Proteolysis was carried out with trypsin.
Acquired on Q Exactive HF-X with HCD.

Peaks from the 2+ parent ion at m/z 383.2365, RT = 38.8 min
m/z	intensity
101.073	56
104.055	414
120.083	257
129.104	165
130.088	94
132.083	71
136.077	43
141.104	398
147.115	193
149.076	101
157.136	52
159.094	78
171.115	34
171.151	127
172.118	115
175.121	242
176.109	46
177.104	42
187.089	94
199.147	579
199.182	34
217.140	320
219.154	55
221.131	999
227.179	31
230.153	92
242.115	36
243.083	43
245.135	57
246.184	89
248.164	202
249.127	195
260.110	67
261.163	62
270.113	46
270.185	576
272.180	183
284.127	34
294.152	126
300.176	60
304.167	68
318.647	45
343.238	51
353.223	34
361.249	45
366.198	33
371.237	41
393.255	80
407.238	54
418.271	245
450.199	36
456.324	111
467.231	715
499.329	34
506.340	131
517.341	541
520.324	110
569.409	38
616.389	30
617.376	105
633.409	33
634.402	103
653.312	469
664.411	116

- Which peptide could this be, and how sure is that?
  TFVGLTK, probability 90%

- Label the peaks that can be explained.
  {"120.083": "F immonium", "129.104": "y1-H2O", "130.088": "y1-NH3", "147.115": "y1", "221.131": "a2", "230.153": "y2-H2O", "248.164": "y2", "249.127": "b2", "270.185": "int VGL", "343.238": "y3-H2O", "361.249": "y3", "371.237": "int VGLT", "418.271": "y4", "499.329": "y5-H2O", "517.341": "y5", "664.411": "y6"}

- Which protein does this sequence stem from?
  P-type Ca(2+) transporter (RAK27_13130, A0AAW9K151, Carnobacterium maltaromaticum), residues 4 to 10.

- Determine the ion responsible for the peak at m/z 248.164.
  For m/z 248.164, the assignment is y2: the last 2 residues (TK), charge 1+.

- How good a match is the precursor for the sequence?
  The calculated m/z is 383.2289, so the error is +19.8 ppm.